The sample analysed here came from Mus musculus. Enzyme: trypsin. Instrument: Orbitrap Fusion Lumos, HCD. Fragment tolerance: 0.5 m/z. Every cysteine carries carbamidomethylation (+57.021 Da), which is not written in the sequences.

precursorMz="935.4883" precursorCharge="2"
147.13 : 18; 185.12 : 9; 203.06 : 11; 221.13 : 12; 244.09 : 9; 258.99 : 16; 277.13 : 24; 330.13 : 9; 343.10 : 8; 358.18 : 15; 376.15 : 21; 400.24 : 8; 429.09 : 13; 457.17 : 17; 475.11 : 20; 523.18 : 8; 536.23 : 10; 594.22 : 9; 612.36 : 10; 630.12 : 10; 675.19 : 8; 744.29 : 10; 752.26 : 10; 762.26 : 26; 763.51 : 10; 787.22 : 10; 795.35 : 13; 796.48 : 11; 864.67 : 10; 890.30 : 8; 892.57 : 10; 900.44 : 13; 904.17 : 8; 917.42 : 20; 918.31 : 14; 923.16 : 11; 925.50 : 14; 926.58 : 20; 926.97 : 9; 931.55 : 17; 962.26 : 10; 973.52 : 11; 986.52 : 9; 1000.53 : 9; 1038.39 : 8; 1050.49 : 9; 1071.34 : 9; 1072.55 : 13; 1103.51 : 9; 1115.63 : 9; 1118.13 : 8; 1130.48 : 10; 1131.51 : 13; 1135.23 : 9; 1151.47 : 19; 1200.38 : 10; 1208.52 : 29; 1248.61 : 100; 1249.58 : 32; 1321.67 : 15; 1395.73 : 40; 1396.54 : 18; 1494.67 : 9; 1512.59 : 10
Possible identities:
- EM(+15.99)VVFPLLYPEIFEK (prob. 99%)
Mods: oxidation on M2; Formula: C91H136N16O24S; Precursor error: -0.7 ppm; Matched intensity: 48%; Bonds covered: 10 of 14; Source protein: ATPase family, AAA domain containing 2B (Atad2b, E9Q166); Residues: 413-427; Order not fixed by the main ion series: E1-M2, P10-E11, I12-E14
Ion assignments: 147.13 [y1], 258.99 [b2-H2O], 277.13 [b2], 358.18 [b3-H2O], 376.15 [b3], 457.17 [b4-H2O], 475.11 [b4], 536.23 [y4], 594.22 [a5], 744.29 [y6-H2O], 762.26 [y6], 925.50 [y7], 926.58 [parent-H2O(2+)], 1038.39 [y8], 1151.47 [y9], 1248.61 [y10], 1249.58 [y10 iso1], 1395.73 [y11], 1396.54 [y11 iso1], 1494.67 [y12]